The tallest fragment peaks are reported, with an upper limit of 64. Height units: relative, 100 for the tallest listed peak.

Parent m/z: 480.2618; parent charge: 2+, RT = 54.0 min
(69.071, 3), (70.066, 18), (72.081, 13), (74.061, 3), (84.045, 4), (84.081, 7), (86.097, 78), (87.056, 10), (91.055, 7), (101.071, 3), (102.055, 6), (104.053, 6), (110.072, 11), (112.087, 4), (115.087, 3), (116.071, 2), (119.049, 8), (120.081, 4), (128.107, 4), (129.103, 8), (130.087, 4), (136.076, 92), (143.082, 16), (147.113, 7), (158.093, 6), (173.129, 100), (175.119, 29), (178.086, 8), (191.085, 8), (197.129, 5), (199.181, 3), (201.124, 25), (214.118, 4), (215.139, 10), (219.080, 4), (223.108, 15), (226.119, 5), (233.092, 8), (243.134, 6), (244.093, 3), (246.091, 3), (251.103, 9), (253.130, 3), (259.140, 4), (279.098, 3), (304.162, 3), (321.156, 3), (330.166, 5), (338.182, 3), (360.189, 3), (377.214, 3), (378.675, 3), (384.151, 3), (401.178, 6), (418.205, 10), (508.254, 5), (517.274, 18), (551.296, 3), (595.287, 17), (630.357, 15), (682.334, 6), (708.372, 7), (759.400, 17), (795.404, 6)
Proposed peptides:
#1 SLEIVNER: 99%
Mods: none
Chemical formula: C40H70N12O15
Precursor mass error: +0.7 ppm
Explained intensity: 52%
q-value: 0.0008
Precursor neutral mass: 958.509 Da
Order taken from the database: S1-L2
Interpreted peaks: 72.081 imm V; 84.045 imm E-18; 86.097 imm L/I; 87.056 imm N; 102.055 imm E; 112.087 imm R-17; 158.093 y1-17; 173.129 a2; 175.119 y1; 201.124 b2; 214.118 int VN; 215.139 int LE-28; 243.134 int LE; 244.093 int NE; 259.140 y4(2+); 304.162 y2; 330.166 b3; 401.178 y3-17; 418.205 y3; 517.274 y4; 630.357 y5; 759.400 y6

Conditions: The specimen is from Staphylococcus aureus. The sample: strain: SA191REV (sequence type 239); material: cells; medium: LB. The proteins underwent trypsin digestion. MS instrument: Q Exactive HF.